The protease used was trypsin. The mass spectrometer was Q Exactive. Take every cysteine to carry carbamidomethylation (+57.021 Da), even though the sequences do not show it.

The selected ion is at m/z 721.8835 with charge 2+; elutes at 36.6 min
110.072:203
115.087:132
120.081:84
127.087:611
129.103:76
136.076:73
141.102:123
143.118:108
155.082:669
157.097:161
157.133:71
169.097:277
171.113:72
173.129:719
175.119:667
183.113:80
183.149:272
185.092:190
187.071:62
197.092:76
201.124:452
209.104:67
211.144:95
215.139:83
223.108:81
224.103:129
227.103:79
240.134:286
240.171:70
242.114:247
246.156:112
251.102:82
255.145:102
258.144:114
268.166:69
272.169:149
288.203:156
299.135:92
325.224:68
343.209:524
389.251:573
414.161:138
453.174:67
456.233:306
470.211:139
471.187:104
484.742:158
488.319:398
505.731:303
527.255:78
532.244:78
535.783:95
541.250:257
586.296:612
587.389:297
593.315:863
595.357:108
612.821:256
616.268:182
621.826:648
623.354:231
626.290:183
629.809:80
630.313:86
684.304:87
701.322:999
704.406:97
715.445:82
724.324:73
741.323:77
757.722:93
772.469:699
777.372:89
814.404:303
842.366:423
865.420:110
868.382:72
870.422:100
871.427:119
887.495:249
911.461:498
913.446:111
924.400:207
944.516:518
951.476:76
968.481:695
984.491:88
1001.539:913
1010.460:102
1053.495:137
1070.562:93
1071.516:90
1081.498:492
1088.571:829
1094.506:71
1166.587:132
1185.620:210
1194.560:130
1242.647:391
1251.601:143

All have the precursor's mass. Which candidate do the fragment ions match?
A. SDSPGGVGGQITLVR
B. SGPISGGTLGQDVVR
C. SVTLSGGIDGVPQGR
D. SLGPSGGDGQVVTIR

The answer is D. The counts of b and y ions that match are 3 for A, 6 for B, 1 for C and 17 for D.

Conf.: near certain, 99%
Peak labels:
127.087 → internal GP-CO
143.118 → internal LG-CO
155.082 → internal GP
157.097 → internal PS-CO
171.113 → internal LG
173.129 → a2
175.119 → y1
183.113 → b2-H2O
185.092 → internal PS
201.124 → b2
215.139 → internal TI
224.103 → internal GPS-H2O
240.134 → b3-H2O
242.114 → internal GPS
258.144 → b3
268.166 → internal LGP
288.203 → y2
299.135 → internal GPSG
389.251 → y3
414.161 → internal PSGGD
471.187 → internal PSGGDG
488.319 → y4
535.783 → y11-H2O++
587.389 → y5
593.315 → y12++
612.821 → y13-H2O++
621.826 → y13++
715.445 → y6
772.469 → y7
887.495 → y8
944.516 → y9
1001.539 → y10
1070.562 → y11-H2O
1088.571 → y11
1185.620 → y12
1242.647 → y13